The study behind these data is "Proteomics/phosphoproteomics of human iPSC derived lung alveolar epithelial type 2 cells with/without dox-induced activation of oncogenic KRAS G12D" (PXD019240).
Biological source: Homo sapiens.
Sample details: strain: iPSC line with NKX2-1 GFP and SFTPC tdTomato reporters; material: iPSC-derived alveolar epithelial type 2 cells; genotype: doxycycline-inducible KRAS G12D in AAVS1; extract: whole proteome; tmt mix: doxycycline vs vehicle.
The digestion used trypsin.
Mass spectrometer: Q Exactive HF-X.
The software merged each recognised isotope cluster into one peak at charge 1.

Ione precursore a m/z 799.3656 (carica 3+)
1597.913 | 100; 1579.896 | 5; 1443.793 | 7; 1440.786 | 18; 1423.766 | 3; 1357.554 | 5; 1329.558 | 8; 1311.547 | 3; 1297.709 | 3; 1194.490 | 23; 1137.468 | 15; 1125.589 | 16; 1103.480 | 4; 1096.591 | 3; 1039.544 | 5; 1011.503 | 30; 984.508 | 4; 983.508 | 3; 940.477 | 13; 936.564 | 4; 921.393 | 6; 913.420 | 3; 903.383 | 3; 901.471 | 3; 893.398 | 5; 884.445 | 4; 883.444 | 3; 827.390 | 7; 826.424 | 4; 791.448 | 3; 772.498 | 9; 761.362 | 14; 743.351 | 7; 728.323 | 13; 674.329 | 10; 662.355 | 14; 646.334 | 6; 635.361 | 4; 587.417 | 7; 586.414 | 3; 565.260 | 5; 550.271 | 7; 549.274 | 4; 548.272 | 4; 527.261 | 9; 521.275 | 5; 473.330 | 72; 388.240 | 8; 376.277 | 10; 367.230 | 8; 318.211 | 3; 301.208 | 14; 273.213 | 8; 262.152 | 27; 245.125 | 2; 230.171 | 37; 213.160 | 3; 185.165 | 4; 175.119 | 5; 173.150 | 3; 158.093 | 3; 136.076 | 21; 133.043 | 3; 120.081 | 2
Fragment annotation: [(230.171, "cleaved tag"), (262.152, "y2"), (1194.490, "b8"), (136.076, "imm. Y"), (1137.468, "b7"), (761.362, "b4"), (728.323, "y6"), (940.477, "y8"), (674.329, "b3"), (527.261, "b2"), (1329.558, "a9"), (367.230, "b1"), (827.390, "y7"), (743.351, "b4-H2O"), (646.334, "a3"), (921.393, "b5"), (893.398, "a5"), (565.260, "y5"), (175.119, "y1"), (1039.544, "y9"), (1357.554, "b9"), (133.043, "imm. C(cam)"), (903.383, "b5-H2O"), (158.093, "y1-NH3"), (245.125, "y2-NH3"), (120.081, "imm. F")]
Possible identities:
#1 [+229.1629]-HC[+57.0215]FSC[+57.0215]TDGYVLVYSTDSR (confidence 0.99)
Elemental formula: C100[13C]4H155N26[15N]O34S2
Backbone bonds with an ion: 14 of 17
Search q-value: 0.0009
Source protein: NF-kappa-B inhibitor-interacting Ras-like protein 2 (NKIRAS2, Q9NYR9)
Protein positions: 74-91
Precursor neutral mass: 2395.075 Da
Residues whose order the peaks leave open: T6-D7, S14-D16